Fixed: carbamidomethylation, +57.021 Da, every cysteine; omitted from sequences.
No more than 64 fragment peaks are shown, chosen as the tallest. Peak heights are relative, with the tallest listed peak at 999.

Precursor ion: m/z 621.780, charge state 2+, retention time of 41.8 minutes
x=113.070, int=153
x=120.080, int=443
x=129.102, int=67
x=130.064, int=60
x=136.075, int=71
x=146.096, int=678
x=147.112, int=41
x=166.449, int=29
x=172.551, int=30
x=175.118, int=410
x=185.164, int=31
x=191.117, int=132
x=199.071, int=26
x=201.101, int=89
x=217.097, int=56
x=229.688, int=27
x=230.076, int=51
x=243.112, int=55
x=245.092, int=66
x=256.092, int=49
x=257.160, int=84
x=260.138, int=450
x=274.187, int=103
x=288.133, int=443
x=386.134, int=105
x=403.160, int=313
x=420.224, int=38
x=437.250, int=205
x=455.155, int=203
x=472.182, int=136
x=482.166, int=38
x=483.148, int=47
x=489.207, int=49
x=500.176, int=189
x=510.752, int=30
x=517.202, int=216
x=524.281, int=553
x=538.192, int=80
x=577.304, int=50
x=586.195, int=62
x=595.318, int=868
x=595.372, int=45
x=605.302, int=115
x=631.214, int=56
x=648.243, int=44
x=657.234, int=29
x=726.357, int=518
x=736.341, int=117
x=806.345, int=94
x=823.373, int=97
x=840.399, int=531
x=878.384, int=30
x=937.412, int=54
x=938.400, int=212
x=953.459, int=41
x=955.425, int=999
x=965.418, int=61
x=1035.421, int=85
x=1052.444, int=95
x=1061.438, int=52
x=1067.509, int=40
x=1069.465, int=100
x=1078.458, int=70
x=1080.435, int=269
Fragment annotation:
| m/z | ion |
|---|---|
| 955.425 | y8+ |
| 595.318 | y5+ |
| 146.096 | a1+ |
| 524.281 | y4+ |
| 840.399 | y7+ |
| 726.357 | y6+ |
| 260.138 | a2+ |
| 120.080 | F immonium |
| 288.133 | b2+ |
| 175.118 | y1+ |
| 403.160 | b3+ |
| 517.202 | b4+ |
| 938.400 | y8-NH3+ |
| 437.250 | y3+ |
| 500.176 | b4-NH3+ |
| 386.134 | b3-NH3+ |
| 274.187 | y2+ |
| 1069.465 | y9+ |
| 823.373 | y7-NH3+ |
| 1052.444 | y9-NH3+ |
| 257.160 | y2-NH3+ |
| 136.075 | Y immonium |
| 631.214 | b5-NH3+ |
| 937.412 | y8-H2O+ |
| 230.076 | internal ND |
| 577.304 | y5-H2O+ |
| 489.207 | a4+ |
| 648.243 | b5+ |
| 420.224 | y3-NH3+ |
Proposed sequence: [Delta:H(2)C(2)]-FNDNMASYVR, probability 0.75

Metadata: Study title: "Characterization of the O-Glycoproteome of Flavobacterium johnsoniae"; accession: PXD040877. Organism: Flavobacterium johnsoniae UW101. Experimental condition: strain: UW101; extract: SDS-PAGE gel bands, trypsin digest. Digestion protease: trypsin. MS/MS acquired on Orbitrap Fusion Lumos.